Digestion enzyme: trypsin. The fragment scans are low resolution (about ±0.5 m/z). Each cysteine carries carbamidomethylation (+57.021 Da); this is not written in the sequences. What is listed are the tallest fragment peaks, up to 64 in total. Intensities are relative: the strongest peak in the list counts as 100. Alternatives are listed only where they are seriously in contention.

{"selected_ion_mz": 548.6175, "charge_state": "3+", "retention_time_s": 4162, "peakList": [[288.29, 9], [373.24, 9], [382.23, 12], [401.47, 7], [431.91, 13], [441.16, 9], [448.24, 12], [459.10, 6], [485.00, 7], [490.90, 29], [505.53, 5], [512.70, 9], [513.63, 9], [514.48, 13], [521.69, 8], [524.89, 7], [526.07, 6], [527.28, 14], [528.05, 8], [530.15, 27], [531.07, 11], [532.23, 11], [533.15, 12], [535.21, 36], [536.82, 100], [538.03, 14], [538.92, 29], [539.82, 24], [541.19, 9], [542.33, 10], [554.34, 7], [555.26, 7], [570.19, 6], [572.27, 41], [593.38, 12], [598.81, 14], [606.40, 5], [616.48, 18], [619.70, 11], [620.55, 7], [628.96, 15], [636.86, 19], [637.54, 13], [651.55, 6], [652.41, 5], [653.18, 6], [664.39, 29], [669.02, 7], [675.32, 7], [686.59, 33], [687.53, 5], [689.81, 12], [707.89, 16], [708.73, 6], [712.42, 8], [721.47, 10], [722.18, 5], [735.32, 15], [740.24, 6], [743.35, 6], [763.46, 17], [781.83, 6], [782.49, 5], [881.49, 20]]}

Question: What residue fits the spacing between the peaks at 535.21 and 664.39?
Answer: Taking the difference yields 129.18, in agreement with glutamate (E), residue mass 129.04.

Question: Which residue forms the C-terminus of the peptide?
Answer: Arginine (R)

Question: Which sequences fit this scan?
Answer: DSGQAIPLVVESCIR (0.99)

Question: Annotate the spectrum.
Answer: 288.29 -> y2, 431.91 -> y7^2, 441.16 -> b5-H2O or b9^2, 448.24 -> y3, 459.10 -> b5, 490.90 -> b10^2, 535.21 -> y4, 536.82 -> y9^2, 554.34 -> b6-H2O, 572.27 -> b6, 593.38 -> y10^2, 598.81 -> b12^2, 628.96 -> y11^2, 664.39 -> y5, 721.47 -> y13^2, 735.32 -> b14^2, 763.46 -> y6, 782.49 -> b8, 881.49 -> b9